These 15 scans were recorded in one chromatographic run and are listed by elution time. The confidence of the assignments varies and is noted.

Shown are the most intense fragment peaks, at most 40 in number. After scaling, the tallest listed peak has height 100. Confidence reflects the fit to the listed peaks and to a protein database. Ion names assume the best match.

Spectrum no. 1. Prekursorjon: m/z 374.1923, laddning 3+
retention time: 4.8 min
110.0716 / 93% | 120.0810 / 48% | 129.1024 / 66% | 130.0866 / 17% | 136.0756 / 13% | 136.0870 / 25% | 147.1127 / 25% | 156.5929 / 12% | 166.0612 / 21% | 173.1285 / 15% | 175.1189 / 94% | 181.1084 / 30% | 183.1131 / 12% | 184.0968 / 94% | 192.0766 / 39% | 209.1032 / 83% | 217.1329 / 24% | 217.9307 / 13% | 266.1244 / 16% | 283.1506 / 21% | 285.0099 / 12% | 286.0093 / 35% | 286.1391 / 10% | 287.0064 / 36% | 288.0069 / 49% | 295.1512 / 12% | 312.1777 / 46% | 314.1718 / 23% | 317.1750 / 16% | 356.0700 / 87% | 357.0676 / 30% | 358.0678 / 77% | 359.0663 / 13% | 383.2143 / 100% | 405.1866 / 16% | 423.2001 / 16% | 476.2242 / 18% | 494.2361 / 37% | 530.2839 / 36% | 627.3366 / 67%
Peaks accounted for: 175.1189 -> y1, 312.1777 -> y2, 156.5929 -> y2++, 383.2143 -> y3, 530.2839 -> y4, 627.3366 -> y5, 314.1718 -> y5++, 209.1032 -> b2, 266.1244 -> b3, 494.2361 -> b4, 295.1512 -> y2-NH3, 476.2242 -> b4-H2O, 181.1084 -> a2, 286.1391 -> internal-GK[+100.0160], 423.2001 -> internal-HGK[+100.0160], 110.0716 -> immonium H, 120.0810 -> immonium F
Top candidate: AHGK[+100.0160]PFAHR 0.99
Modifications: succinylation on K4
Formula: C50H73N17O13
Theoretical neutral mass: 1119.5574 Da

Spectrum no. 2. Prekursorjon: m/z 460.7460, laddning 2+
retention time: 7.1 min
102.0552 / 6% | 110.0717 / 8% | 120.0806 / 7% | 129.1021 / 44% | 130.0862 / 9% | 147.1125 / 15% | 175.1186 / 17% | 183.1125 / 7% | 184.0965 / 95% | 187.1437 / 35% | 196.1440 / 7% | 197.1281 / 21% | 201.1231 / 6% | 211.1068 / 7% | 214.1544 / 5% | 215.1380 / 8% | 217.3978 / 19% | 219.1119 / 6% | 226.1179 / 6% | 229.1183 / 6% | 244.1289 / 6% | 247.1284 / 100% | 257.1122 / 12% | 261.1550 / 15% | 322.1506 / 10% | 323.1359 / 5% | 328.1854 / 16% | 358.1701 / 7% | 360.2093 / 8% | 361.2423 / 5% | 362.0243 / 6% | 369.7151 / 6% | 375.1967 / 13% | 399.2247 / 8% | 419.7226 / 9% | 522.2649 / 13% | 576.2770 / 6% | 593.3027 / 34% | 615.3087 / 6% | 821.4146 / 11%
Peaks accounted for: 147.1125 -> y1, 261.1550 -> y2, 375.1967 -> y3, 522.2649 -> y4, 593.3027 -> y5, 821.4146 -> y6, 328.1854 -> b2, 399.2247 -> b3, 129.1021 -> y1-H2O, 130.0862 -> y1-NH3, 244.1289 -> y2-NH3, 358.1701 -> y3-NH3, 576.2770 -> y5-NH3, 120.0806 -> immonium F
Top candidate: VK[+100.0160]AFNNK 0.99
Modifications: succinylation on K2
Formula: C41H65N11O13
Theoretical neutral mass: 919.4763 Da

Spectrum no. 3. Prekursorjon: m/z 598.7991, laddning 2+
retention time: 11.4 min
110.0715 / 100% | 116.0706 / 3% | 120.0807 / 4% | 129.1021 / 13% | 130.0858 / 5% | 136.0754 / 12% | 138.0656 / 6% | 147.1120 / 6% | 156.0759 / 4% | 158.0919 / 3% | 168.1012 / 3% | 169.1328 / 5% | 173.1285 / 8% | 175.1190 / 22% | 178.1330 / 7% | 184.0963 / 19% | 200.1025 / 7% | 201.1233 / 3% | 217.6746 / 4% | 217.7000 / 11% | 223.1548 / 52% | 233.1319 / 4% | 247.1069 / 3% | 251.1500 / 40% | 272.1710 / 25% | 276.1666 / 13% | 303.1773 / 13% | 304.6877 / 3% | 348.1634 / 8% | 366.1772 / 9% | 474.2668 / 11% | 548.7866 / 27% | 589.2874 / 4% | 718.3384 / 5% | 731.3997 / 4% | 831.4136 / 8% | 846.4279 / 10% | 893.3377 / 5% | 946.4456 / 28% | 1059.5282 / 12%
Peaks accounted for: 175.1190 -> y1, 474.2668 -> y3, 589.2874 -> y4, 718.3384 -> y5, 831.4136 -> y6, 946.4456 -> y7, 1059.5282 -> y8, 251.1500 -> b2, 366.1772 -> b3, 158.0919 -> y1-NH3, 348.1634 -> b3-H2O, 223.1548 -> a2, 110.0715 -> immonium H
Top candidate: HLDIEDK[+100.0160]AR 0.99
Modifications: succinylation on K7
Formula: C50H81N15O19
Theoretical neutral mass: 1195.5833 Da

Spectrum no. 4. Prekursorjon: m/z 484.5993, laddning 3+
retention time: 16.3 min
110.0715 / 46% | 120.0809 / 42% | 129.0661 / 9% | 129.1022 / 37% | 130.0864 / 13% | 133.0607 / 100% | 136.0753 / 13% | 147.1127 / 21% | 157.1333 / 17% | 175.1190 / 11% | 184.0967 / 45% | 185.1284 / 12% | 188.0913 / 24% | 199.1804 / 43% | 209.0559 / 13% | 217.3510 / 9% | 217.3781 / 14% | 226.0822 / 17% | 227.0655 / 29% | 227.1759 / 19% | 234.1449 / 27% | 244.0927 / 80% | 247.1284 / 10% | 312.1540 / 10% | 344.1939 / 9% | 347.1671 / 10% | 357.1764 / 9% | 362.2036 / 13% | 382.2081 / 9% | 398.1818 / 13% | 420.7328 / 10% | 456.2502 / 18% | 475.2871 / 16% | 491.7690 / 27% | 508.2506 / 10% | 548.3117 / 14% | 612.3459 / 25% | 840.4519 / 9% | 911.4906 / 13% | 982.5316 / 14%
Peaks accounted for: 147.1127 -> y1, 234.1449 -> y2, 362.2036 -> y3, 475.2871 -> y4, 911.4906 -> y7, 456.2502 -> y7++, 982.5316 -> y8, 491.7690 -> y8++, 548.3117 -> y9++, 244.0927 -> b2, 357.1764 -> b3, 840.4519 -> b7, 129.1022 -> y1-H2O, 130.0864 -> y1-NH3, 344.1939 -> y3-H2O, 226.0822 -> b2-H2O, 227.0655 -> b2-NH3, 157.1333 -> internal-LA-CO, 185.1284 -> internal-LA, 199.1804 -> internal-LL-CO, 227.1759 -> internal-LL, 508.2506 -> internal-AAK[+100.0160]H, 110.0715 -> immonium H
Top candidate: DQLLAAK[+100.0160]HIQSK 0.99
Modifications: succinylation on K7
Formula: C63H106N18O21
Theoretical neutral mass: 1450.7780 Da

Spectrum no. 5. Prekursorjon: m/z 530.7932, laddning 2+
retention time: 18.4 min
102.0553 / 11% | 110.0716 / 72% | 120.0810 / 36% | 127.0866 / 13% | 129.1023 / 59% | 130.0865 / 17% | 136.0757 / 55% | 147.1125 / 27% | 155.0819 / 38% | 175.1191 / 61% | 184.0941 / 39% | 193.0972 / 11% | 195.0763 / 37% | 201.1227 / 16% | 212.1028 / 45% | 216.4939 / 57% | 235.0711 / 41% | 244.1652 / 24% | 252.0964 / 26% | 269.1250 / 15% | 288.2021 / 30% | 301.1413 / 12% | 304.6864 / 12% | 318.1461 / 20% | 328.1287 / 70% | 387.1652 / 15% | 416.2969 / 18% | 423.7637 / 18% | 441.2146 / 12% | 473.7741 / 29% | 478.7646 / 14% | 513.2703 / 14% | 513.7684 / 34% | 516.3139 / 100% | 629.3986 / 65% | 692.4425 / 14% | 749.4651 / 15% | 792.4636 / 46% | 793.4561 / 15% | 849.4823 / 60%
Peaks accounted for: 175.1191 -> y1, 288.2021 -> y2, 516.3139 -> y3, 629.3986 -> y4, 792.4636 -> y5, 849.4823 -> y6, 473.7741 -> y7++, 212.1028 -> b2, 269.1250 -> b3, 195.0763 -> b2-NH3, 252.0964 -> b3-NH3, 127.0866 -> internal-PG-CO, 155.0819 -> internal-PG, 318.1461 -> internal-PGY, 136.0757 -> immonium Y
Top candidate: NPGYIK[+100.0160]LR 0.99
Modifications: succinylation on K6
Formula: C48H77N13O14
Theoretical neutral mass: 1059.5713 Da

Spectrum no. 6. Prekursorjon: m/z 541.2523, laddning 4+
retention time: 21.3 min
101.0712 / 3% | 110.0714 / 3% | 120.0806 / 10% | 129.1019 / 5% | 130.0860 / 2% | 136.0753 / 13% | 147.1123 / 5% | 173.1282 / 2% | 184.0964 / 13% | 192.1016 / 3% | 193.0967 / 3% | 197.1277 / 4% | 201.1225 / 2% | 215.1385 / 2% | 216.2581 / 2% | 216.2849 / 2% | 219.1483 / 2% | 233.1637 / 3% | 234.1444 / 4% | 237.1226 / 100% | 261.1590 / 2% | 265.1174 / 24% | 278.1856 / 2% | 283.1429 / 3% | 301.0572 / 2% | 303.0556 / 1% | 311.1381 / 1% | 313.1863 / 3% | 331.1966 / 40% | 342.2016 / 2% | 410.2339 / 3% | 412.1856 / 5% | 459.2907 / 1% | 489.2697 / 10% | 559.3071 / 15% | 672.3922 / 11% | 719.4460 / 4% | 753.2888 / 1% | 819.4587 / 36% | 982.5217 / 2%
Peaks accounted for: 147.1123 -> y1, 753.2888 -> y6, 129.1019 -> y1-H2O, 130.0860 -> y1-NH3, 215.1385 -> a2, 110.0714 -> immonium H, 136.0753 -> immonium Y
Top candidate: ELSK[+100.0160]YSTHLHLAEDC[+57.0215]MK 0.60 or none of these 0.40

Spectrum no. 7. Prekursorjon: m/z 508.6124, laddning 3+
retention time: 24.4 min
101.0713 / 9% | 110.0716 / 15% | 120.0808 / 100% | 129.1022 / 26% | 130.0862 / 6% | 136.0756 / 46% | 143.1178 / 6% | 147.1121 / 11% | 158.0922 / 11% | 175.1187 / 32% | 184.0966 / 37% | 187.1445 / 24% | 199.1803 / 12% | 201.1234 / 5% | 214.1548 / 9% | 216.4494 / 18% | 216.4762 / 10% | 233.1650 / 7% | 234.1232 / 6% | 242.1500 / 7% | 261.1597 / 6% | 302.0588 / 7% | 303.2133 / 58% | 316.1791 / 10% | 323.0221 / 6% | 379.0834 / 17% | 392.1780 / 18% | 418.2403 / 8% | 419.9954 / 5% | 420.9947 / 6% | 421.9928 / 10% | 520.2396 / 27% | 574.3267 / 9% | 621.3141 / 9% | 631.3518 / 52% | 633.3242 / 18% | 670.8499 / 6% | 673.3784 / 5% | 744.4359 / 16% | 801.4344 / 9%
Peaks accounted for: 175.1187 -> y1, 303.2133 -> y2, 418.2403 -> y3, 574.3267 -> y5, 631.3518 -> y6, 316.1791 -> y6++, 744.4359 -> y7, 392.1780 -> b2, 520.2396 -> b3, 633.3242 -> b4, 158.0922 -> y1-NH3, 214.1548 -> internal-QI-CO, 233.1650 -> internal-IF-CO, 242.1500 -> internal-QI, 261.1597 -> internal-IF, 101.0713 -> immonium Q, 120.0808 -> immonium F, 136.0756 -> immonium Y
Top candidate: YK[+100.0160]QIFLGGVDKR 0.99
Modifications: succinylation on K2
Formula: C70H110N18O20
Theoretical neutral mass: 1522.8144 Da

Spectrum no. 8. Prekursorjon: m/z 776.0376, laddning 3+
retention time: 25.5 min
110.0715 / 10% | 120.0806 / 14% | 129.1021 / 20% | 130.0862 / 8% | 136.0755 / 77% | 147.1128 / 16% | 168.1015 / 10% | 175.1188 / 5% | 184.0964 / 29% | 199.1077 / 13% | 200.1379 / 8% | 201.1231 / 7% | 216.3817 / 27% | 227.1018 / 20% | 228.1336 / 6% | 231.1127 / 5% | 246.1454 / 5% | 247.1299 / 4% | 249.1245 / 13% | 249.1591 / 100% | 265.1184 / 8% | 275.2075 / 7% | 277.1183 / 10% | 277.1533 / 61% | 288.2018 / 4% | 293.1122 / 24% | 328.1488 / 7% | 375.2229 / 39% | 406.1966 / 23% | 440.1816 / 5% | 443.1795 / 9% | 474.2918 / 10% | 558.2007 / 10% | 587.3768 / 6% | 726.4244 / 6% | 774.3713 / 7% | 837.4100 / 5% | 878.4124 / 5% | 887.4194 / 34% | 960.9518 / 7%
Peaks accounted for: 147.1128 -> y1, 375.2229 -> y2, 474.2918 -> y3, 587.3768 -> y4, 774.3713 -> y12++, 887.4194 -> y14++, 960.9518 -> y15++, 277.1533 -> b2, 406.1966 -> b3, 129.1021 -> y1-H2O, 130.0862 -> y1-NH3, 878.4124 -> y14-H2O++, 249.1591 -> a2, 199.1077 -> internal-PE-CO, 227.1018 -> internal-PE, 249.1245 -> internal-EF-CO, 265.1184 -> internal-YE-CO, 277.1183 -> internal-EF, 293.1122 -> internal-YE, 328.1488 -> internal-PET, 440.1816 -> internal-YEF, 443.1795 -> internal-PETD, 558.2007 -> internal-PETDD, 120.0806 -> immonium F, 136.0755 -> immonium Y
Top candidate: IYEFPETDDEEENKLVK[+100.0160]K 0.90
Modifications: succinylation on K17
Formula: C103H156N22O39
Theoretical neutral mass: 2325.0900 Da

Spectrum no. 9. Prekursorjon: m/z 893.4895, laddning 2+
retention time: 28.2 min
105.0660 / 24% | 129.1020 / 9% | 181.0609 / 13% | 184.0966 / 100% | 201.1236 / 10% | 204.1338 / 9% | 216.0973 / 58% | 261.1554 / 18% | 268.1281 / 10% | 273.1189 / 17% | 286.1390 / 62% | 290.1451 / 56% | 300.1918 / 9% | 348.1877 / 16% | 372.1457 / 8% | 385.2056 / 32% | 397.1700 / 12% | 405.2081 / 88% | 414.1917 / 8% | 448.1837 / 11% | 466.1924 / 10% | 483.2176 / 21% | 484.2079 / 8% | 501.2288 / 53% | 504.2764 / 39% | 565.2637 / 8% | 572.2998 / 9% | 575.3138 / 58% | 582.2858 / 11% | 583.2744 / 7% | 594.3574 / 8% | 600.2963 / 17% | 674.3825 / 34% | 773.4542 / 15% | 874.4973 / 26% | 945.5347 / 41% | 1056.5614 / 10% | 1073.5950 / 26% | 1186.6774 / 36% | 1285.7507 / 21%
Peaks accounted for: 204.1338 -> y2, 261.1554 -> y3, 348.1877 -> y4, 405.2081 -> y5, 504.2764 -> y6, 575.3138 -> y7, 674.3825 -> y8, 773.4542 -> y9, 874.4973 -> y10, 945.5347 -> y11, 1073.5950 -> y12, 1186.6774 -> y13, 1285.7507 -> y14, 216.0973 -> b2, 273.1189 -> b3, 501.2288 -> b4, 600.2963 -> b5, 129.1020 -> y1-H2O, 1056.5614 -> y12-NH3, 483.2176 -> b4-H2O, 484.2079 -> b4-NH3, 582.2858 -> b5-H2O, 583.2744 -> b5-NH3, 572.2998 -> a5, 201.1236 -> internal-TV, 286.1390 -> internal-GK[+100.0160], 300.1918 -> internal-TVV, 385.2056 -> internal-GK[+100.0160]V
Top candidate: SQGK[+100.0160]VLQATVVAVGSGGK 0.99
Modifications: succinylation on K4
Formula: C76H132N22O27
Theoretical neutral mass: 1784.9632 Da

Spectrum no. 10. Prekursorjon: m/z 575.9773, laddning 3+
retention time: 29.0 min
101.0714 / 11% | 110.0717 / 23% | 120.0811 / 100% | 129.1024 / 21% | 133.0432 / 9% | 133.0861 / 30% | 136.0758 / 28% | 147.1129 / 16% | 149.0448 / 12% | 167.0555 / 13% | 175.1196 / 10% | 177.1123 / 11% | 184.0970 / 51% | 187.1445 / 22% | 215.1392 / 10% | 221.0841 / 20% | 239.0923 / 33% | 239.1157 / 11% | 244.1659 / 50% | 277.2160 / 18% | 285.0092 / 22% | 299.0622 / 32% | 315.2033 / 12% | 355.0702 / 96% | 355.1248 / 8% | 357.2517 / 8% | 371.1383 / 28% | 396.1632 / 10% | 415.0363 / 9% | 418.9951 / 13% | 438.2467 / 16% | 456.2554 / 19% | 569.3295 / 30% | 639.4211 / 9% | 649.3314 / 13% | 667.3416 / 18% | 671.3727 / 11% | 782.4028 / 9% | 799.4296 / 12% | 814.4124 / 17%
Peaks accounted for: 147.1129 -> y1, 244.1659 -> y2, 315.2033 -> y3, 671.3727 -> y6, 799.4296 -> y7, 239.1157 -> b2, 667.3416 -> b5, 814.4124 -> b6, 129.1024 -> y1-H2O, 782.4028 -> y7-NH3, 649.3314 -> b5-H2O, 101.0714 -> immonium Q, 110.0717 -> immonium H, 120.0811 -> immonium F
Top candidate: HTISK[+100.0160]FLQENLAPK 0.99
Modifications: succinylation on K5
Formula: C78H124N20O24
Theoretical neutral mass: 1724.9097 Da

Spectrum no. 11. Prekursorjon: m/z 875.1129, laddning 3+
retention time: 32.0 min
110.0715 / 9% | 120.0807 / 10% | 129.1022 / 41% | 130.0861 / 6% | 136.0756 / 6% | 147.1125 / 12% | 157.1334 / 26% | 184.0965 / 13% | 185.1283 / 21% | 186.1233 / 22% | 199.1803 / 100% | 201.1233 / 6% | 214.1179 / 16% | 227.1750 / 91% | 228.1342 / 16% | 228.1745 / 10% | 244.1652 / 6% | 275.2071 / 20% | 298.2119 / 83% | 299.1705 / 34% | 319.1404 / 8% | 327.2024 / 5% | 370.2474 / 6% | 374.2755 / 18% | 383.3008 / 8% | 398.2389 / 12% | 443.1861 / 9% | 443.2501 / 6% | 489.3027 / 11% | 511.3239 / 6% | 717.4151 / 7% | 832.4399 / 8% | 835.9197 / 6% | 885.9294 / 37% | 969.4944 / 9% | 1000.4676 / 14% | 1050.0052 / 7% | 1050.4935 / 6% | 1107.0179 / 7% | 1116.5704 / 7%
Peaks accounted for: 147.1125 -> y1, 275.2071 -> y2, 374.2755 -> y3, 489.3027 -> y4, 717.4151 -> y6, 832.4399 -> y7, 969.4944 -> y8, 1116.5704 -> y9, 885.9294 -> y14++, 1000.4676 -> y16++, 1050.0052 -> y17++, 1107.0179 -> y18++, 227.1750 -> b2, 298.2119 -> b3, 129.1022 -> y1-H2O, 130.0861 -> y1-NH3, 199.1803 -> a2, 157.1334 -> internal-IA-CO, 185.1283 -> internal-IA, 186.1233 -> internal-NV-CO, 214.1179 -> internal-NV, 228.1342 -> internal-IN, 299.1705 -> internal-AIN, 327.2024 -> internal-INV, 398.2389 -> internal-AINV, 443.1861 -> internal-NVND, 110.0715 -> immonium H, 120.0807 -> immonium F
Top candidate: IIAINVNDPEAEK[+100.0160]FHDIDDVKK 0.99
Modifications: succinylation on K13
Formula: C116H183N29O40
Theoretical neutral mass: 2622.3177 Da

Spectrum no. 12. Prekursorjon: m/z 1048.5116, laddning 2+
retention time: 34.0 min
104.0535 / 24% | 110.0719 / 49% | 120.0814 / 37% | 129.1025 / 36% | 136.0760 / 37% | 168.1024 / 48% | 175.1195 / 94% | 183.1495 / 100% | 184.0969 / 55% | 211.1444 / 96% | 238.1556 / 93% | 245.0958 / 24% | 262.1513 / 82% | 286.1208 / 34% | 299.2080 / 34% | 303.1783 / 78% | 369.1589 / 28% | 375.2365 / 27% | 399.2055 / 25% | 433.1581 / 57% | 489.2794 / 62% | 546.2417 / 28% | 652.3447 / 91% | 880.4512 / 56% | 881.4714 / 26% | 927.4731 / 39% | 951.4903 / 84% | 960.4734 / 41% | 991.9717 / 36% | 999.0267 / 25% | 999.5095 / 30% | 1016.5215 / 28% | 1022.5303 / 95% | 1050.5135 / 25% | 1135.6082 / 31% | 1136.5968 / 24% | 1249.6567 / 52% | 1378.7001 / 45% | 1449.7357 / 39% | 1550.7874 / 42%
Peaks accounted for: 175.1195 -> y1, 262.1513 -> y2, 375.2365 -> y3, 489.2794 -> y4, 652.3447 -> y5, 880.4512 -> y6, 951.4903 -> y7, 1022.5303 -> y8, 1135.6082 -> y9, 1249.6567 -> y10, 1378.7001 -> y11, 1449.7357 -> y12, 1550.7874 -> y13, 991.9717 -> y17++, 211.1444 -> b2, 399.2055 -> b4, 546.2417 -> b5, 183.1495 -> a2, 1016.5215 -> p-CH4SO++, 286.1208 -> internal-PMG, 433.1581 -> internal-PMGM[+15.9949], 104.0535 -> immonium M, 136.0760 -> immonium Y
Top candidate: LPMGM[+15.9949]TAENLAAK[+100.0160]YNISR 0.95 or LPM[+15.9949]GMTAENLAAK[+100.0160]YNISR 0.05
The peaks do not settle the modification site.
Modifications: oxidation on M5 and succinylation on K13
Formula: C89H146N24O30S2
Theoretical neutral mass: 2095.0078 Da

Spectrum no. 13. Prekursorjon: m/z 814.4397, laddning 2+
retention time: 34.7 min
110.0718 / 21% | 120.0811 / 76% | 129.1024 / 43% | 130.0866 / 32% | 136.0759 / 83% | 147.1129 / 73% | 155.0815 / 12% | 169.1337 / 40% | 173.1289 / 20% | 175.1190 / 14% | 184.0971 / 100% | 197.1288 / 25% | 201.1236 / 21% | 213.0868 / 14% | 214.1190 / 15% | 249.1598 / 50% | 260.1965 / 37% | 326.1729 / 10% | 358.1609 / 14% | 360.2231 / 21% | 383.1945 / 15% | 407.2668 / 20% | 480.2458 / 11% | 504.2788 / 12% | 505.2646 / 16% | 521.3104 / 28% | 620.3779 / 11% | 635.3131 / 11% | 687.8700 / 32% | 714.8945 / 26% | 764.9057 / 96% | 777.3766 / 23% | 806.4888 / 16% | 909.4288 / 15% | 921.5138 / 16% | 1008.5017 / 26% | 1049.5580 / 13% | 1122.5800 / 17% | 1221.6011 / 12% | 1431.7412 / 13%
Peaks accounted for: 147.1129 -> y1, 260.1965 -> y2, 407.2668 -> y3, 521.3104 -> y4, 620.3779 -> y5, 806.4888 -> y7, 921.5138 -> y8, 1049.5580 -> y9, 687.8700 -> y11++, 1431.7412 -> y12, 764.9057 -> y13++, 197.1288 -> b2, 909.4288 -> b8, 1008.5017 -> b9, 1221.6011 -> b11, 129.1024 -> y1-H2O, 130.0866 -> y1-NH3, 504.2788 -> y4-NH3, 169.1337 -> a2, 155.0815 -> internal-PG, 214.1190 -> internal-VN, 326.1729 -> internal-PK[+100.0160], 383.1945 -> internal-GPK[+100.0160], 480.2458 -> internal-PGPK[+100.0160], 120.0811 -> immonium F
Top candidate: VPGPK[+100.0160]QDSVVNFLK 0.99
Modifications: succinylation on K5
Formula: C74H118N18O23
Theoretical neutral mass: 1626.8617 Da

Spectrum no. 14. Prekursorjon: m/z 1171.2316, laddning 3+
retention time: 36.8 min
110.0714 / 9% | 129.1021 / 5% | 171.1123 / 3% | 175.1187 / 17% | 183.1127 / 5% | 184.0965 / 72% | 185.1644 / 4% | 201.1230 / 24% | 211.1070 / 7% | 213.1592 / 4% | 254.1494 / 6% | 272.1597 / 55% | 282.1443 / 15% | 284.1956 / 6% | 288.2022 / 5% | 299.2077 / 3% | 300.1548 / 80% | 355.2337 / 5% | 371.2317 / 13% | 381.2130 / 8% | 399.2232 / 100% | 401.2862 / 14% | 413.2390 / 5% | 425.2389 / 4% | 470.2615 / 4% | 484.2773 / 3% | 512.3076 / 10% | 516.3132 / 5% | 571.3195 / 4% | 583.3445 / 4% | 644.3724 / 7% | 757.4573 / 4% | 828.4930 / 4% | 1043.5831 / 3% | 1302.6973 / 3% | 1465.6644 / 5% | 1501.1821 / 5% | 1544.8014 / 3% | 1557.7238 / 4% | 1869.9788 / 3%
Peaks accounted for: 175.1187 -> y1, 288.2022 -> y2, 401.2862 -> y3, 516.3132 -> y4, 644.3724 -> y5, 757.4573 -> y6, 828.4930 -> y7, 1043.5831 -> y9, 1302.6973 -> y12, 1544.8014 -> y15, 1869.9788 -> y18, 300.1548 -> b2, 399.2232 -> b3, 512.3076 -> b4, 583.3445 -> b5, 470.2615 -> y8-NH3++, 282.1443 -> b2-H2O, 381.2130 -> b3-H2O, 201.1230 -> a1, 272.1597 -> a2, 371.2317 -> a3, 171.1123 -> internal-AV, 185.1644 -> internal-VL-CO, 213.1592 -> internal-VL, 284.1956 -> internal-AVL, 355.2337 -> internal-AVLA, 110.0714 -> immonium H
Top candidate: K[+100.0160]AVLASMDNENMHTPDIGGQGTTSQAIQDIIR 0.90
Modifications: succinylation on K1
Formula: C145H239N43O54S2
Theoretical neutral mass: 3510.6719 Da

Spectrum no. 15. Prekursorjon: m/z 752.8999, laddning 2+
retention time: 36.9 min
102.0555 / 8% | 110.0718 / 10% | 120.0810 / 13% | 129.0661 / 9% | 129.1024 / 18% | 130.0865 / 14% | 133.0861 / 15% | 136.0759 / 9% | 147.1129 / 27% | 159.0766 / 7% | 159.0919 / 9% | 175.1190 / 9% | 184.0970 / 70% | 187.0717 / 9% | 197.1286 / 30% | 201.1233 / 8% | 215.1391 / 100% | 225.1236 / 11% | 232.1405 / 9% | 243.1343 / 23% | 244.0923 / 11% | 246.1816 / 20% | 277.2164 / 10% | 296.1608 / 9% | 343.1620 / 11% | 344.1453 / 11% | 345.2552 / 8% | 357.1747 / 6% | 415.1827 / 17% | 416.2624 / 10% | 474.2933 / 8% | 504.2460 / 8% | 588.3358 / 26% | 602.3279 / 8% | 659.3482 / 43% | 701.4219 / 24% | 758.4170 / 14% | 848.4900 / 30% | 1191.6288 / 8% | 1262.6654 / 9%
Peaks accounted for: 147.1129 -> y1, 246.1816 -> y2, 474.2933 -> y4, 588.3358 -> y5, 701.4219 -> y6, 848.4900 -> y7, 1191.6288 -> y9, 1262.6654 -> y10, 243.1343 -> b2, 129.1024 -> y1-H2O, 130.0865 -> y1-NH3, 225.1236 -> b2-H2O, 296.1608 -> b3-H2O, 102.0555 -> a1, 215.1391 -> a2, 159.0766 -> internal-AD-CO, 187.0717 -> internal-AD, 244.0923 -> internal-NE, 343.1620 -> internal-NEV, 344.1453 -> internal-DK[+100.0160], 357.1747 -> internal-INE, 415.1827 -> internal-ADK[+100.0160], 504.2460 -> internal-FINE, 120.0810 -> immonium F
Top candidate: EIADK[+100.0160]FINEVVK 0.99
Modifications: succinylation on K5
Formula: C68H109N15O23
Theoretical neutral mass: 1503.7821 Da

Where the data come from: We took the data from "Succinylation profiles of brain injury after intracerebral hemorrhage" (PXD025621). Material from Mus musculus was analysed. Brain tissue lysed in urea buffer with nicotinamide and trichostatin A, trypsin-digested, succinyllysine peptides enriched with antibody beads, C18 ZipTip desalting; EASY-nLC 1200 reverse-phase gradient, Q Exactive HF(-X) data-dependent HCD, label-free quantification. Recorded for this sample: strain: C57BL/6; material: brain tissue; treatment: sham (saline injection); time: 3 days after surgery; extract: succinyllysine-enriched peptides. Proteolytic enzyme: trypsin. How were the spectra acquired? On Q Exactive HF, using HCD.